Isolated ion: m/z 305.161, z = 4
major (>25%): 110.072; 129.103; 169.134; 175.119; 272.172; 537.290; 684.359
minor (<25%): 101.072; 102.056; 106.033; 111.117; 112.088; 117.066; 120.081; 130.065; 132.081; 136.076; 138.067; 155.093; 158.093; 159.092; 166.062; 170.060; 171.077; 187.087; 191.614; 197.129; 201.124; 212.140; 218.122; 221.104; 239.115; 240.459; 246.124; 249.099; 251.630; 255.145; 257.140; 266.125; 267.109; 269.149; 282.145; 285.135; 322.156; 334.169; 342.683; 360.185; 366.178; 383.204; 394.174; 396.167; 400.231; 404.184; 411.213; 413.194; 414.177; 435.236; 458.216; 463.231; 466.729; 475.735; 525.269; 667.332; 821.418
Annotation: 175.119 = y1 | 272.172 = y2 | 400.231 = y3 | 537.290 = y4 | 269.149 = y4++ | 684.359 = y5 | 342.683 = y5++ | 821.418 = y6 | 411.213 = y6++ | 475.735 = y7++ | 525.269 = y8++ | 158.093 = y1-NH3 | 255.145 = y2-NH3 | 383.204 = y3-NH3 | 667.332 = y5-NH3 | 334.169 = y5-NH3++ | 466.729 = y7-H2O++ | 169.134 = internal PV-CO | 197.129 = internal PV | 239.115 = internal EH-CO | 249.099 = internal EH-H2O | 257.140 = internal HF-CO | 266.125 = internal HQ | 267.109 = internal EH | 285.135 = internal HF | 366.178 = internal VEH | 396.167 = internal EHF-H2O | 413.194 = internal FHQ | 414.177 = internal EHF | 463.231 = internal PVEH | 101.072 = Imm-Q | 102.056 = Imm-E | 110.072 = Imm-H | 112.088 = Imm-R-NH3 | 120.081 = Imm-F
Best candidate: APVEHFHQPR
Confidence: near certain, 99%
PTMs: none
Molecular formula: C55H80N18O14
Theoretical neutral mass: 1216.6101 Da
Protein: Alpha-2-macroglobulin (A2M, F6RI47)
Residues the ladder does not order: A1-P2

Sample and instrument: The origin of the sample is Equus caballus. Experimental condition: material: synovial fluid; extract: native (no depletion). Protease: trypsin. The spectra were recorded on Q Exactive.